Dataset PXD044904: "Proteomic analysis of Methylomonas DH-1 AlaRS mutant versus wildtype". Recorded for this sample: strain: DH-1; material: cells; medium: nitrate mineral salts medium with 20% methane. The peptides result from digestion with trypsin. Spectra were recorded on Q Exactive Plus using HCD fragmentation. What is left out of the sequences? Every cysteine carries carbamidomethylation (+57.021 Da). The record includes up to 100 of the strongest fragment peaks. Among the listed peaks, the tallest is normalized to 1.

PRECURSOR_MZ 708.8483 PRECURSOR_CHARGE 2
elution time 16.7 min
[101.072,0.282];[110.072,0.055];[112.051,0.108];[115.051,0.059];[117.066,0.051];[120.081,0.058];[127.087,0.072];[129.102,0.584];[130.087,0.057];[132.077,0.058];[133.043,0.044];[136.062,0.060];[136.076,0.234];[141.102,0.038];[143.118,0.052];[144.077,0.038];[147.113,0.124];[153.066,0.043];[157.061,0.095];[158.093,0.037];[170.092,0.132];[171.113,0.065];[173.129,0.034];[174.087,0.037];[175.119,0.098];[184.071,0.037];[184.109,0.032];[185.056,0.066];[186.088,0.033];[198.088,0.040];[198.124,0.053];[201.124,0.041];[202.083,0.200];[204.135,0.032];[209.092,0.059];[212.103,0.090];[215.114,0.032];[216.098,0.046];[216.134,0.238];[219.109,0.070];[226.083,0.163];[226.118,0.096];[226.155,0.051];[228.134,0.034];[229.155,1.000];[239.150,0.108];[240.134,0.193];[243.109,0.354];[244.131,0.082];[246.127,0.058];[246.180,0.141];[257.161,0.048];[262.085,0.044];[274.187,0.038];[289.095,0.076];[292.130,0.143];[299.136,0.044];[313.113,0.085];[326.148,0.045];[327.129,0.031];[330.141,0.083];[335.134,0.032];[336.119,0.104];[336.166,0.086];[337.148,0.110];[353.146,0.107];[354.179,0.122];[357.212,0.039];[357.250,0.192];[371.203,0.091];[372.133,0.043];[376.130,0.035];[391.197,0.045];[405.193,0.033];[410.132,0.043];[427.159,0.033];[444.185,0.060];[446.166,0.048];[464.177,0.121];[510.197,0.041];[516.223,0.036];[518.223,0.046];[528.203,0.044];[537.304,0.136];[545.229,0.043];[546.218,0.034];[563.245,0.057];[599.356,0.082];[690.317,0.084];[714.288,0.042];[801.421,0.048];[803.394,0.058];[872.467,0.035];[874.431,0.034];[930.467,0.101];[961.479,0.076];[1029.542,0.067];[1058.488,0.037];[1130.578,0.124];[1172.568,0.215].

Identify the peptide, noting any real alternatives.
SNQNTCINQKPL
Reliability: confident, 99%
Also possible: none close

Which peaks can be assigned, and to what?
{"y2": 229.16, "y3": 357.25, "y5": 599.36, "y7": 872.47, "b2": 202.08, "b3": 330.14, "b4": 444.19, "b5": 545.23, "b2-H2O": 184.07, "b2-NH3": 185.06, "b3-NH3": 313.11, "b4-NH3": 427.16, "b5-NH3": 528.20, "a2": 174.09, "internal NQK": 371.20, "internal NTC": 376.13, "internal CINQ": 516.22, "Imm-Q": 101.07, "Imm-C(cam)": 133.04}